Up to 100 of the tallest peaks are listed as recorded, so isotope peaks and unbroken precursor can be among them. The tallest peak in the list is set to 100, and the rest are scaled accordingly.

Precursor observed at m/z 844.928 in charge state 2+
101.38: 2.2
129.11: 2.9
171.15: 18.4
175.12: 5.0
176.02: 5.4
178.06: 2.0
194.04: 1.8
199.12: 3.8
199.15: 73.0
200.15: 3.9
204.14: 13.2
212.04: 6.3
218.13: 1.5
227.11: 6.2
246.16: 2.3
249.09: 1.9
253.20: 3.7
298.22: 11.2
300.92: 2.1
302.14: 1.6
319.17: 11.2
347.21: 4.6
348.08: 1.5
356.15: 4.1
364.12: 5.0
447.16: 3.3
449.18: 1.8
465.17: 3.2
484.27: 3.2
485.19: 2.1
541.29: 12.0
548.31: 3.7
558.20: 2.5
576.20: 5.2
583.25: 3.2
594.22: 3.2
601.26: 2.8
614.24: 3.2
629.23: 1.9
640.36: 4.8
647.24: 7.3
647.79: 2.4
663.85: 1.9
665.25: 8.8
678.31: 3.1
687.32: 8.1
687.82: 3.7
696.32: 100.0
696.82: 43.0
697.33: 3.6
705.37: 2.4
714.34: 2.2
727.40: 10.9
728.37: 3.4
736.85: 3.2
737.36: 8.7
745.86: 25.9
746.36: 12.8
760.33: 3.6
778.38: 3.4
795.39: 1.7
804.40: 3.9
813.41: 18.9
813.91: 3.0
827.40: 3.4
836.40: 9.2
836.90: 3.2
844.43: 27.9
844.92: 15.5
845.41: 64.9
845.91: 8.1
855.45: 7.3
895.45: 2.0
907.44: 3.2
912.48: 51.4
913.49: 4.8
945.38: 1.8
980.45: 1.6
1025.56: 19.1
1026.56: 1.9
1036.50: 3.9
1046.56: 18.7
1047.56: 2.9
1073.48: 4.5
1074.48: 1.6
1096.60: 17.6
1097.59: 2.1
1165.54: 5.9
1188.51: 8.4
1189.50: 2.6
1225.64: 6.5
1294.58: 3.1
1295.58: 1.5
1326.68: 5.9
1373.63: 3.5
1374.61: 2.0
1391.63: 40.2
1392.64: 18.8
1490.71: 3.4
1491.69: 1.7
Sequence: VVVPEEEETETKN(+0.98)GK
Estimated probability: 99%
Explained intensity: 50%; Bond coverage: 10 of 14; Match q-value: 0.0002; Observed mass: 1687.841 Da
Fragment matches: y1-H2O at 129.11, a2 at 171.15, b2 at 199.15, b2 iso1 at 200.15, y2 at 204.14, int PE at 227.11, b3 at 298.22, y3-NH3 at 302.14, y3 at 319.17, int PEE at 356.15, int PEEE at 485.19, y5 at 548.31, int PEEEE at 614.24, y11++ at 647.79, y12-H2O++ at 687.32, y12-H2O++ iso1 at 687.82, y12++ at 696.32, y12++ iso1 at 696.82, y12++ iso2 at 697.33, y13-H2O++ at 736.85, y13++ at 745.86, y13++ iso1 at 746.36, y14++ at 795.39, prec++ at 844.92, y8 at 907.44, y9 at 1036.50, y10 at 1165.54, y11 at 1294.58, y11 iso1 at 1295.58, y12-H2O at 1373.63, y12-NH3 at 1374.61, y12 at 1391.63, y12 iso1 at 1392.64, y13 at 1490.71

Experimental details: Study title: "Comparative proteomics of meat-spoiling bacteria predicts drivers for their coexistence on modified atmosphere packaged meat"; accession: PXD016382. Experimental condition: material: bacterial cells; medium: meat simulation medium; time: exponential growth phase. Digested with trypsin. MS2 spectra: HCD, acquired on Q Exactive HF-X.